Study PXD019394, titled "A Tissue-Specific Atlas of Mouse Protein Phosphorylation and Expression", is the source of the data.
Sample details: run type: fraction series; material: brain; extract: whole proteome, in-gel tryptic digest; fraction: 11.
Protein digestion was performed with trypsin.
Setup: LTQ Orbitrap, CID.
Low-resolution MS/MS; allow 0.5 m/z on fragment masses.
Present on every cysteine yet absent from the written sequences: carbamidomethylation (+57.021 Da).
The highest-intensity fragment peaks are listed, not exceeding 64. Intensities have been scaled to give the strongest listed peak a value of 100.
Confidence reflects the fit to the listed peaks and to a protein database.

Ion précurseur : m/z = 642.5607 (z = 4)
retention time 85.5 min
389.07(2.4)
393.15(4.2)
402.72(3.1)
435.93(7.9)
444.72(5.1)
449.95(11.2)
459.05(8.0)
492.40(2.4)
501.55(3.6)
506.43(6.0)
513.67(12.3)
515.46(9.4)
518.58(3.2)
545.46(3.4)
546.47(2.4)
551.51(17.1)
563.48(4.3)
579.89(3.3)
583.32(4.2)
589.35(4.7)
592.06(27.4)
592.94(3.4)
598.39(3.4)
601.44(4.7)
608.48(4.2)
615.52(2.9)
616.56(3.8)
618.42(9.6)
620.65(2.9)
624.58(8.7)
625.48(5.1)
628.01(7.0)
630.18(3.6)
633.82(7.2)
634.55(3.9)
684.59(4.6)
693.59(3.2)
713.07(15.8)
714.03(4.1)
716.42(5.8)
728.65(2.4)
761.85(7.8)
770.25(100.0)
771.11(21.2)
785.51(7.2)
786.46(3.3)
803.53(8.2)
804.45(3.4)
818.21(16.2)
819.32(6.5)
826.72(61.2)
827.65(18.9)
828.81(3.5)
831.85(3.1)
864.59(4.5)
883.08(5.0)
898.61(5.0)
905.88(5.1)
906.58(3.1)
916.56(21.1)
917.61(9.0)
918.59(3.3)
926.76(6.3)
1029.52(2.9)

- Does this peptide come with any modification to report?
  No, there is none to report.

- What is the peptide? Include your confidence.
  KEDDLDSLINEIFEEPDFDRK (prob. 99%)

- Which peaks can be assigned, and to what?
  906.58 → y7
592.06 → y9++
713.07 → y11++
770.25 → y12++
513.67 → y12+++
826.72 → y13++
551.51 → y13+++
618.42 → y15+++
716.42 → b6
803.53 → b7
916.56 → b8
459.05 → b8++
1029.52 → b9
515.46 → b9++
804.45 → b7 13C
917.61 → b8 13C

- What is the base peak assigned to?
  Assignment for m/z 770.25: y12++, i.e. the last 12 residues (NEIFEEPDFDRK), charge 2+.